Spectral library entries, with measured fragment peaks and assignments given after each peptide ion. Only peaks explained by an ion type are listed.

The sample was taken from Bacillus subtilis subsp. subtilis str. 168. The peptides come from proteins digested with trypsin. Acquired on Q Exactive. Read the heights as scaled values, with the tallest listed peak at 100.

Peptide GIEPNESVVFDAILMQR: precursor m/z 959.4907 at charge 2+
143.118 50 (a2) / 171.112 44 (b2) / 175.117 17 (y1) / 212.103 57 (internal PN) /
341.144 51 (internal EPN) / 434.215 27 (y3) / 547.298 25 (y4) / 731.421 13 (y6) /
846.443 24 (y7) / 993.520 100 (y8) / 1092.576 94 (y9) / 1191.649 23 (y10) /
1278.691 40 (y11)
Match confidence: almost certain, 99%